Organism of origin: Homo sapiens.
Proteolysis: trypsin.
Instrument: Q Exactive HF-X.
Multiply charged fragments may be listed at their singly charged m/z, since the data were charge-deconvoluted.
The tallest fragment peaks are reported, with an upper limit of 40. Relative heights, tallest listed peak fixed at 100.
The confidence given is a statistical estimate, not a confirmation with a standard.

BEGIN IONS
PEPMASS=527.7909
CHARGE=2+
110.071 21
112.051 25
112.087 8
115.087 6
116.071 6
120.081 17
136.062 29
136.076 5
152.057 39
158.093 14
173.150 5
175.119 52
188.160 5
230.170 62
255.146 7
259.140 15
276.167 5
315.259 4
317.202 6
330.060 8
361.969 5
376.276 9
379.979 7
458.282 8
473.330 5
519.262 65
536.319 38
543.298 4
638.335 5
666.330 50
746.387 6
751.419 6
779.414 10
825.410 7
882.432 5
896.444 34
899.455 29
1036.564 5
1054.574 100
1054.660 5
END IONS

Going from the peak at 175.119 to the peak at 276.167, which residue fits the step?
Peak-to-peak difference 101.048; matches threonine (T), residue mass 101.048.

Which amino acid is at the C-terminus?
Residue: arginine (R).

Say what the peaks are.
175.12 → y1
276.17 → y2
536.32 → y4
317.20 → b1
519.26 → b3
666.33 → b4
779.41 → b5
158.09 → y1-NH3
259.14 → y2-NH3
638.34 → a4
751.42 → a5
1054.57 → parent
112.09 → R-NH3 immonium
120.08 → F immonium
230.17 → tag ion

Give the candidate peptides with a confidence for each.
(tmt)-SSDFITR [95%]

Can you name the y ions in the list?
y1, y2 and y4.